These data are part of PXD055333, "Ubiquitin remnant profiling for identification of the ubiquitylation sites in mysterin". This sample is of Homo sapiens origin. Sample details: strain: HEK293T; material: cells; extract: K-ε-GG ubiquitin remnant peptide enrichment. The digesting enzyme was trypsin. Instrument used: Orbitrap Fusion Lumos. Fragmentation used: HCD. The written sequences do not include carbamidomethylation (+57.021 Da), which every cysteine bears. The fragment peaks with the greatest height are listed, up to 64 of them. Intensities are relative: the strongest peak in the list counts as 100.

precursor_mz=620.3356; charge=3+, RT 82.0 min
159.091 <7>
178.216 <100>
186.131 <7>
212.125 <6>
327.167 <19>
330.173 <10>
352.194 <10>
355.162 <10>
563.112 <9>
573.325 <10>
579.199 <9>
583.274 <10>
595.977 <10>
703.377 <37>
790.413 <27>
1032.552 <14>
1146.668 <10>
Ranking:
1. EGSVLDILK[GG]SPGFASPK (0.90)
Formula: C83H135N21O27
Theoretical neutral mass: 1857.9836 Da
Precursor mass error: +0.7 ppm
Bond coverage: 4 of 16
From protein: Nuclear pore complex protein Nup153 (NUP153, P49790)
Location: 605-621
Taxon: Homo sapiens
Neutral mass: 1857.985 Da
Annotation:
159.091 <7> [?]
178.216 <100> [?]
186.131 <7> [?]
212.125 <6> [?]
327.167 <19> [?]
330.173 <10> [?]
352.194 <10> [y7^2]
355.162 <10> [b4-H2O]
563.112 <9> [?]
573.325 <10> [y10^2]
579.199 <9> [?]
583.274 <10> [b6-H2O]
595.977 <10> [?]
703.377 <37> [y7]
790.413 <27> [y8]
1032.552 <14> [y9]
1146.668 <10> [?]